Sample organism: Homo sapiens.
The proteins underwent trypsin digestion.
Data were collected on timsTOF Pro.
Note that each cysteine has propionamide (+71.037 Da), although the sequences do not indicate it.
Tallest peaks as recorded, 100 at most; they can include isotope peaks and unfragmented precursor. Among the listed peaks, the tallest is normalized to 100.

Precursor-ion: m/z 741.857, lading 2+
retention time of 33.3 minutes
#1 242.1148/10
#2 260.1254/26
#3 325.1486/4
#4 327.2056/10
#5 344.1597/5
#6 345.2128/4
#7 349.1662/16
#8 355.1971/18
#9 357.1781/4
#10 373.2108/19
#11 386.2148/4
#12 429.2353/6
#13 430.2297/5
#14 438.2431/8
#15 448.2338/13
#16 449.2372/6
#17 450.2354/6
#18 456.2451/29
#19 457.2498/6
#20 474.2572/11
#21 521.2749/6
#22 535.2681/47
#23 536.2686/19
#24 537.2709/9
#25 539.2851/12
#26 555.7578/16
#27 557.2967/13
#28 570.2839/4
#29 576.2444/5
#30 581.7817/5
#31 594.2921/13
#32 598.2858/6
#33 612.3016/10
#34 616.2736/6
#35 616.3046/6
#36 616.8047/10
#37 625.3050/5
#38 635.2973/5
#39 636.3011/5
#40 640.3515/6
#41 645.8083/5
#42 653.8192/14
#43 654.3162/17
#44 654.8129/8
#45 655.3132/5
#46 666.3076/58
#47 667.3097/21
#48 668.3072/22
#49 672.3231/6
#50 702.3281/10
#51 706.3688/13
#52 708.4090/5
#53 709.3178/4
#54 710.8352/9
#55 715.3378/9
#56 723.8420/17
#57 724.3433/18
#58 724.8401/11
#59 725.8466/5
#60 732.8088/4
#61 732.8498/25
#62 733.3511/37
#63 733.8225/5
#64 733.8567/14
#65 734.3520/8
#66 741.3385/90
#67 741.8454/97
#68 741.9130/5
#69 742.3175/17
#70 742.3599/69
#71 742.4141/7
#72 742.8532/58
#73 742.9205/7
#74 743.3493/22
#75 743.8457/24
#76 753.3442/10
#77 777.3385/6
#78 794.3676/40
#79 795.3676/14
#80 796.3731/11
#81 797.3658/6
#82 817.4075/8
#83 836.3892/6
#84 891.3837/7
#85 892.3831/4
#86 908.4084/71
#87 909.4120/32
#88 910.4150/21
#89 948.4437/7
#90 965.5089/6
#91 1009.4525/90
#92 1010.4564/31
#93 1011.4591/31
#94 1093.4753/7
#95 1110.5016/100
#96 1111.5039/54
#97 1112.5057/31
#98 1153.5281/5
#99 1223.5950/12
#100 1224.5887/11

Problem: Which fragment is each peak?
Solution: 242.1148 is b3-H2O | 260.1254 is b3 | 344.1597 is internal TNQ | 345.2128 is a4 | 349.1662 is y2 | 355.1971 is b4-H2O | 373.2108 is b4 | 430.2297 is internal LTTN | 448.2338 is y3 | 449.2372 is y3+i | 456.2451 is b5-H2O | 457.2498 is b5-H2O+i | 474.2572 is b5 | 535.2681 is y4 | 536.2686 is y4+i | 537.2709 is y4+2i | 555.7578 is y9(2+) | 557.2967 is b6-H2O | 612.3016 is y10(2+) | 653.8192 is y11-H2O(2+) | 654.3162 is y11-NH3(2+) | 654.8129 is y11-NH3(2+)+i | 655.3132 is y11-NH3(2+)+2i | 666.3076 is y5 | 667.3097 is y5+i | 672.3231 is b7-NH3 | 732.8498 is prec-H2O(2+) | 733.3511 is prec-NH3(2+) | 733.8567 is prec-NH3(2+)+i | 734.3520 is prec-NH3(2+)+2i | 777.3385 is y6-NH3 | 794.3676 is y6 | 795.3676 is y6+i | 796.3731 is y6+2i | 817.4075 is b8 | 891.3837 is y7-NH3 | 892.3831 is y7-NH3+i | 908.4084 is y7 | 909.4120 is y7+i | 910.4150 is y7+2i | 948.4437 is b9 | 1009.4525 is y8 | 1010.4564 is y8+i | 1011.4591 is y8+2i | 1093.4753 is y9-NH3 | 1110.5016 is y9 | 1111.5039 is y9+i | 1112.5057 is y9+2i | 1223.5950 is y10 | 1224.5887 is y10+i

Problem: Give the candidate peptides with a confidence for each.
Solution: TGTLTTNQMSVCR
Confidence: 0.99
Other candidates: nothing close

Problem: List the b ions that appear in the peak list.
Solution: b3, b4, b5, b8 and b9.